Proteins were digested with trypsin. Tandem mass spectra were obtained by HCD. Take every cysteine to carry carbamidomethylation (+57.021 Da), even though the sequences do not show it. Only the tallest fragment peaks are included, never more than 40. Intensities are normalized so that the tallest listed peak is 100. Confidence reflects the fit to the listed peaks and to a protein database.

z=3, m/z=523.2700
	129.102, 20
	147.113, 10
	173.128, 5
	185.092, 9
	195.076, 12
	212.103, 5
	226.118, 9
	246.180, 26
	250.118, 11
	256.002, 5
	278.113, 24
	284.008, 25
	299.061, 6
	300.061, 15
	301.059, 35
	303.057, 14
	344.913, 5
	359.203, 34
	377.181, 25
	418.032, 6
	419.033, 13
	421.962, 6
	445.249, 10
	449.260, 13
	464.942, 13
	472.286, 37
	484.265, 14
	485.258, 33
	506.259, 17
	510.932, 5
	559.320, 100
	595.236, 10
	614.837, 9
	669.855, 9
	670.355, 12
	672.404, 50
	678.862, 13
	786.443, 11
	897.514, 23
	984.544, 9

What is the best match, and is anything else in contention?
#1 NPEDKSPQLSLSPR [fairly confident]

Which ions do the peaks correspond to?
559.320	y5
672.404	y6
472.286	y4
359.203	y3
485.258	y13^3+
897.514	y8
484.265	y9-NH3^2+
449.260	y8^2+
678.862	y12^2+
195.076	b2-NH3
670.355	y12-H2O^2+ M+1
984.544	y9
669.855	y12-H2O^2+
226.118	int. PQ
185.092	int. SP
212.103	b2